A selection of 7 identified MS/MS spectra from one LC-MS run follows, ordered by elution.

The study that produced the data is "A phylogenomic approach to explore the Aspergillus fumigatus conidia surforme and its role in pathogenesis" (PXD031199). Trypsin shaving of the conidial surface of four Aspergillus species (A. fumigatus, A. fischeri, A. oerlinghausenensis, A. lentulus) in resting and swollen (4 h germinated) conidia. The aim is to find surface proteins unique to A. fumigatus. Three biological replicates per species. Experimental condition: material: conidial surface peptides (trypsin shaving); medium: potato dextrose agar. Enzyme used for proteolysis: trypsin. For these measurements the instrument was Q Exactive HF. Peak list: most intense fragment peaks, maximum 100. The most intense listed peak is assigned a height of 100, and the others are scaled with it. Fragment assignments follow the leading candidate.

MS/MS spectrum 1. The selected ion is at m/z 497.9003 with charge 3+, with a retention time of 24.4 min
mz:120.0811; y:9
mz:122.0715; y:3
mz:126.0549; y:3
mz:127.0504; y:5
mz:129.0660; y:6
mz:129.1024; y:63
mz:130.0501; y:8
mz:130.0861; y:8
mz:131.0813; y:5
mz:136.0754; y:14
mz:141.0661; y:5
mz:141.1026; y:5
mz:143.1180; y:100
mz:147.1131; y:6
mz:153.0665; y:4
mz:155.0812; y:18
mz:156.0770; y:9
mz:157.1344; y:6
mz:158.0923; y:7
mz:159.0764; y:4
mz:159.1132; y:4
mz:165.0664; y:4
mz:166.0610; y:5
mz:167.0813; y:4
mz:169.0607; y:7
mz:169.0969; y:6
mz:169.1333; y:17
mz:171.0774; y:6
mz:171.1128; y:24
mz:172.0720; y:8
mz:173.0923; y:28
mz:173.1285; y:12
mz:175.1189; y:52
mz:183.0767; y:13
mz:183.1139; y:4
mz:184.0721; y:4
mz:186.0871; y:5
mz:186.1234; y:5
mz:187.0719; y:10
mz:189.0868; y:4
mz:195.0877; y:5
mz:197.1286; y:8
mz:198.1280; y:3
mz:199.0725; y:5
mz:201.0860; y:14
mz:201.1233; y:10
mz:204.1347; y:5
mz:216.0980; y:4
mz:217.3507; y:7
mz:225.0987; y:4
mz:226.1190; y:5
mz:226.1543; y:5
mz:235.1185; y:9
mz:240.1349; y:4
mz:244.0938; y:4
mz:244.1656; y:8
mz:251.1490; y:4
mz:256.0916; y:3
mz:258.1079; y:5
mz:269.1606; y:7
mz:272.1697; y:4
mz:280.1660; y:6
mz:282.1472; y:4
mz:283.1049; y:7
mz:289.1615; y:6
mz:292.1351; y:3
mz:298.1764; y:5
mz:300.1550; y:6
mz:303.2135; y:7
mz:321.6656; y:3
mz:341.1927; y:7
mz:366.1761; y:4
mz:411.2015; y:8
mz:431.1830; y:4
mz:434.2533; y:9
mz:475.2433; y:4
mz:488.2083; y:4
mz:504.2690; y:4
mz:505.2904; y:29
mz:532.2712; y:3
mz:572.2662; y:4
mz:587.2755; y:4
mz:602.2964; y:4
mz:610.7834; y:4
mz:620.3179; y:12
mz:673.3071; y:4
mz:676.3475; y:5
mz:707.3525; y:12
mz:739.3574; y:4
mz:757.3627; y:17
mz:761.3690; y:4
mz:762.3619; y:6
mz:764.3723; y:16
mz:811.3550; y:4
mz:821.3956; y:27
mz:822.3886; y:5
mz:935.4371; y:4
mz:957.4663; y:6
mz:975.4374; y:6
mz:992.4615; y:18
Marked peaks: y1 +R (175.1189), y2 +K (303.2135), y3 +M (434.2533), y4 +A (505.2904), y5 +D (620.3179), y6 +S (707.3525), y7 +G (764.3723), y8 +G (821.3956), y8++ (411.2015), y9 +N (935.4371), y10 +G (992.4615), b2 +GI (171.1128), b3 +E (300.1550), y1-NH3 (158.0923), y10-NH3 (975.4374), b3-H2O (282.1472), a2 (143.1180), AEG internal (258.1079)
Putative peptide: GIEAEGNGGSDAMKR
How sure: 99%
Close rivals: none in contention
Formula: C58H98N20O24S
Cleavages seen: 12 of 14

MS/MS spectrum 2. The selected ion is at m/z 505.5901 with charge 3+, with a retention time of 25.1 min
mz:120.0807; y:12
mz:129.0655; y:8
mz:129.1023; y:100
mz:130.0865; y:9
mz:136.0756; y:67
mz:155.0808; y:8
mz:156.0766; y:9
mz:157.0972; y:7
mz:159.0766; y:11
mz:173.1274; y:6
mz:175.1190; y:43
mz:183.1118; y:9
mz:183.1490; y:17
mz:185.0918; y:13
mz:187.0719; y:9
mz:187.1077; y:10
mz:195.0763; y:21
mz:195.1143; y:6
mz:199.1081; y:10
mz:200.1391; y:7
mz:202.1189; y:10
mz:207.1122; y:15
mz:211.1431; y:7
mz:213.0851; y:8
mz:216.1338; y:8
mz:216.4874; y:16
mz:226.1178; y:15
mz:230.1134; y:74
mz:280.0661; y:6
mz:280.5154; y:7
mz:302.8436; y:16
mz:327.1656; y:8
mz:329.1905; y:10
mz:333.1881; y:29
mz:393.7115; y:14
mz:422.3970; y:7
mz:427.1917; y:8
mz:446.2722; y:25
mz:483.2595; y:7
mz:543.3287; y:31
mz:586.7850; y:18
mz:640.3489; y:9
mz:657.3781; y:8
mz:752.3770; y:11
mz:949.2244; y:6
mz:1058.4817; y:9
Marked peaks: y1 +R (175.1190), y5 (657.3781), y5++ (329.1905), y6++ +E (393.7115), y10++ (586.7850), b2 +TQ (230.1134), y5-NH3 (640.3489), y9-NH3 (1058.4817), b2-NH3 (213.0851), a2 (202.1189), PQT internal (327.1656)
Putative peptide: TQLPSSDEPQTRR
How sure: 90%
Close rivals: none in contention
Formula: C61H103N21O24
Cleavages seen: 5 of 12

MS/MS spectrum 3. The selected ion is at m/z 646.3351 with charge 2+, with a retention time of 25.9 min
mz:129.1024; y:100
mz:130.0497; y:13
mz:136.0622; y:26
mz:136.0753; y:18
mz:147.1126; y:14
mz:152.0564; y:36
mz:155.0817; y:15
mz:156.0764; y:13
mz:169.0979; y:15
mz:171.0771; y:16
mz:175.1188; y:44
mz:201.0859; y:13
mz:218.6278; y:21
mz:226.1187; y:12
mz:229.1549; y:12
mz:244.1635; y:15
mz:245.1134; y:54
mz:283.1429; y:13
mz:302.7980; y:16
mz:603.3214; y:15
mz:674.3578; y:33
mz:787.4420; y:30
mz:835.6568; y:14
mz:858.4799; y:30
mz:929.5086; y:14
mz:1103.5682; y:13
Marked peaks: y1 +R (175.1188), y6 (603.3214), y7 +A (674.3578), y8 +L (787.4420), y9 +A (858.4799), y10 +A (929.5086), b2-H2O (171.0771)
Putative peptide: STSSAALATQGAAR
How sure: 99%
Close rivals: none in contention
Formula: C51H90N18O21
Cleavages seen: 6 of 13

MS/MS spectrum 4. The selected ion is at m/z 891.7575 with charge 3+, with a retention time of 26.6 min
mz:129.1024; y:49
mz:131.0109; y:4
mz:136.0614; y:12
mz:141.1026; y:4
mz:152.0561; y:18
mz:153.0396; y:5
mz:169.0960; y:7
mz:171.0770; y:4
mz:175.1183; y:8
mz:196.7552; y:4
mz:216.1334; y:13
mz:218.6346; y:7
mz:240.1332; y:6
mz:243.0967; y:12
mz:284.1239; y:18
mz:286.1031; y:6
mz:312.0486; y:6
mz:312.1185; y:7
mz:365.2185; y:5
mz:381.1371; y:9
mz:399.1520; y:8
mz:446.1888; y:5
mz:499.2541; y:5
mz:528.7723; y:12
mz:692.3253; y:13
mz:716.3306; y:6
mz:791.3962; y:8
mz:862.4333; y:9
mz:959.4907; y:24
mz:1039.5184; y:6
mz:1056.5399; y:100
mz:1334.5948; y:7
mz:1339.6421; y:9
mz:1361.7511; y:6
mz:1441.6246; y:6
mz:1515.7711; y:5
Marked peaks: y1 +R (175.1183), y7 (692.3253), y8 +V (791.3962), y9 +A (862.4333), y10 +P (959.4907), y11 +P (1056.5399), y11++ (528.7723), y14 +PAD (1339.6421), b2 +(ac)-AE (243.0967), b12 (1334.5948), b13++ +P (716.3306), y11-NH3 (1039.5184), b3-H2O (312.1185), b4-H2O (399.1520), PA-CO internal (141.1026), PA internal (169.0960), KS internal (216.1334), PAD internal (284.1239), PPAV internal (365.2185), STQE internal (446.1888)
Putative peptide: (ac)-AESSEKSTQESKPADPPAVSSNASAR
How sure: 90%
Close rivals: none in contention
Formula: C108H177N33O46
Cleavages seen: 9 of 25

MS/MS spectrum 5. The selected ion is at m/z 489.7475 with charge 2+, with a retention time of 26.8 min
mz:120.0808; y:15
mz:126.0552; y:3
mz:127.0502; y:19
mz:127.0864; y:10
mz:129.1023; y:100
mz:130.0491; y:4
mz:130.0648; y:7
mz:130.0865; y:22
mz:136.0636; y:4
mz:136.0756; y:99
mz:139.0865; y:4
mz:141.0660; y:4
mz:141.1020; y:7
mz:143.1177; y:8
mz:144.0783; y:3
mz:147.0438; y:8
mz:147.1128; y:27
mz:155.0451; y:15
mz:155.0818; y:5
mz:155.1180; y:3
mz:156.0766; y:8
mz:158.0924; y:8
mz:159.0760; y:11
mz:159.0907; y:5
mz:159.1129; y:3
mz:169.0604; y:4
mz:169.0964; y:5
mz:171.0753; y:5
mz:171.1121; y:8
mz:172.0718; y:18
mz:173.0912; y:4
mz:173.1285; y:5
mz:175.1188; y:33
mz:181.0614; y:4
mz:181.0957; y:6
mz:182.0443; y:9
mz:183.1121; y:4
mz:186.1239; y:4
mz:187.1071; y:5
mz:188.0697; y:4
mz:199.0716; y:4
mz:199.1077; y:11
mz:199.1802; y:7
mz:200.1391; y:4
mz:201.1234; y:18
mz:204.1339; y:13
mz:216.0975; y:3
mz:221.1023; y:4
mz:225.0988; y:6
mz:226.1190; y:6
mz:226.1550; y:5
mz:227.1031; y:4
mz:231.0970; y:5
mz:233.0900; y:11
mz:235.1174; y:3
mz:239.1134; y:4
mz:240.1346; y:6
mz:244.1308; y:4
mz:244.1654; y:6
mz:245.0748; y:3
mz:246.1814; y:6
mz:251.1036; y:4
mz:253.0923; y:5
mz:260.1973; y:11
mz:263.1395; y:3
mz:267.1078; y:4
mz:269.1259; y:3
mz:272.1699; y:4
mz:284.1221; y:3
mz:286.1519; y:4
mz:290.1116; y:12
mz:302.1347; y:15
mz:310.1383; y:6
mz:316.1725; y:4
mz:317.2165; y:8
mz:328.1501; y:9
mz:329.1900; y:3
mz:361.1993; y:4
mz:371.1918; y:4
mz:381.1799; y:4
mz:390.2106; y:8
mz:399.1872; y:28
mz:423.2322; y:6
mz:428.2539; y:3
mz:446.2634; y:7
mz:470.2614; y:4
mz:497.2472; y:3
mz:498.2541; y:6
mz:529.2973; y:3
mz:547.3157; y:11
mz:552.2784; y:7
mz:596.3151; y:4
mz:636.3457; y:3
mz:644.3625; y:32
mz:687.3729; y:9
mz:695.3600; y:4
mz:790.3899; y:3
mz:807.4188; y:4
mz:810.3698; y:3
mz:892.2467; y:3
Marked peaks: y1 +K (147.1128), y2 +V (246.1814), y3 +A (317.2165), y4 +E (446.2634), y5 +T (547.3157), y6 +P (644.3625), y7 +Y (807.4188), b2 +GN (172.0718), y1-H2O (129.1023), y1-NH3 (130.0865), y4-H2O (428.2539), y5-H2O (529.2973), y7-NH3 (790.3899), b2-NH3 (155.0451), a2 (144.0783), TEA-H2O internal (284.1221), TEA internal (302.1347), PTE-H2O internal (310.1383), PTE internal (328.1501), PTEA internal (399.1872), PTEAV internal (498.2541), imm. Y (136.0756)
Putative peptide: GNYPTEAVK
How sure: 99%
Close rivals: none in contention
Formula: C43H67N11O15
Cleavages seen: 7 of 8

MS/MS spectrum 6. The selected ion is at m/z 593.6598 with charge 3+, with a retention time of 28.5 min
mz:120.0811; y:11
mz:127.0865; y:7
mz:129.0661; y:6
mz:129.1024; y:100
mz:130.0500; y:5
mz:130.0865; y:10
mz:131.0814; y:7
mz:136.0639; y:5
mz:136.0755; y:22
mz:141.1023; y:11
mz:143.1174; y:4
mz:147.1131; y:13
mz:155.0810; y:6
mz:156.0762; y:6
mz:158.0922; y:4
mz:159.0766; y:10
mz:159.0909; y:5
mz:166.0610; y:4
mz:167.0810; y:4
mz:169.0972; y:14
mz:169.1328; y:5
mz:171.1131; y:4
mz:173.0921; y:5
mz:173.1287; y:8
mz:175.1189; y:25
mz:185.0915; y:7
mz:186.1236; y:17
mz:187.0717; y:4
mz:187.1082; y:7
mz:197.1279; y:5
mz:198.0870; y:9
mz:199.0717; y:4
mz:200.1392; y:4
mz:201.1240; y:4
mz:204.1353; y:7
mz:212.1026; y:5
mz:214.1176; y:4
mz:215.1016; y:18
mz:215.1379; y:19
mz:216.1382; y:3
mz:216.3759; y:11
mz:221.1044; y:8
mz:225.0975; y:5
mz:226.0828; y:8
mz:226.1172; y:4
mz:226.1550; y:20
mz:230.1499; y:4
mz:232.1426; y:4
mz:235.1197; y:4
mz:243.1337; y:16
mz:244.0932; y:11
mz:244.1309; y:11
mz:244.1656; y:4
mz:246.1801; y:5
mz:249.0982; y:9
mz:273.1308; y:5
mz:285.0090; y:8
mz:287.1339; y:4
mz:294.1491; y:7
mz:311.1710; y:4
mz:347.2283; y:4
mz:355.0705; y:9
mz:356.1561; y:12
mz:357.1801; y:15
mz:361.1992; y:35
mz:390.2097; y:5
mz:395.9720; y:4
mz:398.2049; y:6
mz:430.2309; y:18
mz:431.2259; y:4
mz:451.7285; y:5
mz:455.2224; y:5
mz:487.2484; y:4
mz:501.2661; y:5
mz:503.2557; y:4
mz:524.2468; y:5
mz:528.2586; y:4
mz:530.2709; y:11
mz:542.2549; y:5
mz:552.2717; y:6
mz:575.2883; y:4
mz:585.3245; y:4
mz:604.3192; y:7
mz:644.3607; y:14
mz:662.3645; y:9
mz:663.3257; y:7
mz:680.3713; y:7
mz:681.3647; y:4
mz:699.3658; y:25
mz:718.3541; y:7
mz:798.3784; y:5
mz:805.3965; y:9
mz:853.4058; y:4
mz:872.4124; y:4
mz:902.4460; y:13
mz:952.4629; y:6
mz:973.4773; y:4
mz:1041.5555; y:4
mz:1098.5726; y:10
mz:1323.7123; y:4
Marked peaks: y1 +K (147.1131), y2 +V (246.1801), y3 +T (347.2283), y6 +PAE (644.3607), y10 (1041.5555), y11 +G (1098.5726), y13 +PK (1323.7123), y13++ (662.3645), b2 +IE (243.1337), b3 +N (357.1801), y1-H2O (129.1024), y1-NH3 (130.0865), b7-NH3++ (361.1992), a2 (215.1379)
Putative peptide: IENVPKGPGDKPAETVK
How sure: 99%
Close rivals: none in contention
Formula: C78H131N21O26
Cleavages seen: 9 of 16

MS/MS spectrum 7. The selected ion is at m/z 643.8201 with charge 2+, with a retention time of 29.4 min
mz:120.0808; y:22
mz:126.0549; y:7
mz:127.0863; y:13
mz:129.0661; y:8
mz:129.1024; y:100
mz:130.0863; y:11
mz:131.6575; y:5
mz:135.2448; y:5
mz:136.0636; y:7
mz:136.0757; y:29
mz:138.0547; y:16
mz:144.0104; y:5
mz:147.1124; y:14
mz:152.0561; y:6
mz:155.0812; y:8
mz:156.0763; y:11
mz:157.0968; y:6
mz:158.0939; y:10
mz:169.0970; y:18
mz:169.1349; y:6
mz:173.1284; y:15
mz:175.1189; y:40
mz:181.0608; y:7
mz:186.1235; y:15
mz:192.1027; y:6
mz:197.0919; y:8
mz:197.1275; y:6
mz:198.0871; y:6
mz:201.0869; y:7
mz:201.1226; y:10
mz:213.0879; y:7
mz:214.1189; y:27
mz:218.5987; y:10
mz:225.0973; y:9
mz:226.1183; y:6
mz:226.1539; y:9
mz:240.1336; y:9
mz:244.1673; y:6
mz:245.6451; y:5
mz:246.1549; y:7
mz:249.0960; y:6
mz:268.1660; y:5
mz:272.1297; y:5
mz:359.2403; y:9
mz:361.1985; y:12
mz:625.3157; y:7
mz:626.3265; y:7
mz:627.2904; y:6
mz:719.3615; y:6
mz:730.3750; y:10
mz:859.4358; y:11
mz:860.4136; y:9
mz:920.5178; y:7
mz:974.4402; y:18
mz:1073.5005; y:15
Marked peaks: y1 +R (175.1189), y2 +A (246.1549), y3 +I (359.2403), y6 +QQD (730.3750), y7 +E (859.4358), y8 +D (974.4402), b2 +VN (214.1189), y1-NH3 (158.0939), b2-NH3 (197.0919), a2 (186.1235)
Putative peptide: VNVDEQQDIAR
How sure: 99%
Close rivals: none in contention
Formula: C52H87N17O21
Cleavages seen: 7 of 10